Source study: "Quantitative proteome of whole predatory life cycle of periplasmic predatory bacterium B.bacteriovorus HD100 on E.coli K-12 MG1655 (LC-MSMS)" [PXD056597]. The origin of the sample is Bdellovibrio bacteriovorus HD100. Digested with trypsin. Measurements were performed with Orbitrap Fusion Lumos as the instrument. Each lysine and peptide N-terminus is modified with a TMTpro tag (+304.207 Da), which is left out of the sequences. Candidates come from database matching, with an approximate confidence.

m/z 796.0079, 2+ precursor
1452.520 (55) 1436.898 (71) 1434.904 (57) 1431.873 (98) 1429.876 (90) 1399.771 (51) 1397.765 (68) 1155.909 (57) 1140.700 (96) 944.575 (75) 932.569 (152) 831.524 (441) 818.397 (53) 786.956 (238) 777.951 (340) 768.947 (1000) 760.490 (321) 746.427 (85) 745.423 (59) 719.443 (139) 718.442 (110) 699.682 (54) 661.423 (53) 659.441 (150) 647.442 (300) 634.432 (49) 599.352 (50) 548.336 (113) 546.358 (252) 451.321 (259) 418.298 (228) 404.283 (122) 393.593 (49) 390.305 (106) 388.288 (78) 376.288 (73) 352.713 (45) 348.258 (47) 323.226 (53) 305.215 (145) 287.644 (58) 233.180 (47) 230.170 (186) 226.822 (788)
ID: LQLTPSPVK
Reliability: confident
Lower-ranked matches: -
Molecular formula: C61[13C]14H129N13[15N]4O19 | Explained intensity: 36% | From protein: Methionyl-tRNA formyltransferase (fmt, Q6MJL7) | Order taken from the database: P5-S6, P7-V8
Explained peaks: y5 = 831.524; b4 = 760.490; y3 = 647.442; y1 = 451.321; b2 = 546.358; b1 = 418.298; y6 = 932.569; b3 = 659.441; cleaved tag = 305.215; a1 = 390.305; b8 = 1140.700; b6 = 944.575